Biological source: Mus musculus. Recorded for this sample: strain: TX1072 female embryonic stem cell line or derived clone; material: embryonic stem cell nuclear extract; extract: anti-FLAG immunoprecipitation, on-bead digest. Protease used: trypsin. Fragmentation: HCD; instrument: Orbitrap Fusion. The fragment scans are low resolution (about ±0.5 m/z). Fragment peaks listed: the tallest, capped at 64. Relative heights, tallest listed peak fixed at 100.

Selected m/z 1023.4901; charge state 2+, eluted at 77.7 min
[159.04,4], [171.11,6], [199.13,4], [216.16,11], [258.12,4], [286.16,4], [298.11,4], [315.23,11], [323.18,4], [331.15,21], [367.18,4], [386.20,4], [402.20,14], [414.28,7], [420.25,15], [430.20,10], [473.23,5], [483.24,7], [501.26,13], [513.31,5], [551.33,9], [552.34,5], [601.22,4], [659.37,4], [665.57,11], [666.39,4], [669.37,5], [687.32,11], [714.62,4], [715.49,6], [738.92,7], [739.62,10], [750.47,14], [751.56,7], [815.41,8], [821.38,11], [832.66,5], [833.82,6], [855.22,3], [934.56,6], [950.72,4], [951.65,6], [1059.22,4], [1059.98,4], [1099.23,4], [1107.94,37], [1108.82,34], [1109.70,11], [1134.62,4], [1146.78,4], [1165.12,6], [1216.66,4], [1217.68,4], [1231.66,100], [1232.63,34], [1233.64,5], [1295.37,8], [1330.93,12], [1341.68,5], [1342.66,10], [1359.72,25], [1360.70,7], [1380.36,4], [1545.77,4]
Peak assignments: 420.25 (y4); 750.47 (y8); 821.38 (y9 +A); 934.56 (y10 +L); 1134.62 (y12 +LS); 1231.66 (y13 +P); 1359.72 (y14 +Q); 1545.77 (y15 +W); 216.16 (b2 +SQ); 331.15 (b3 +D); 430.20 (b4 +V); 501.26 (b5 +A); 687.32 (b6 +W); 815.41 (b7 +Q); 1341.68 (y14-H2O); 1342.66 (y14-NH3); 199.13 (b2-NH3); 483.24 (b5-H2O); 669.37 (b6-H2O); 473.23 (a5); 659.37 (a6); 402.20 (a4 or y4-H2O); 159.04 (imm W); 751.56 (y8 iso1); 1232.63 (y13 iso1); 1360.70 (y14 iso1)
Top hit: SQDVAWQPLSLAGSADGMGR
Probability correct: 99%
Modifications: none; Elemental formula: C86H136N26O30S; Theoretical neutral mass: 2044.9636 Da; Error: +1.0 ppm; Intensity explained: 56%; Bond coverage: 11 of 19; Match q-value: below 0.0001; Protein match: Ubiquitin carboxyl-terminal hydrolase 54 (Usp54, Q8BL06); Residues: 1289-1308; Organism: Mus musculus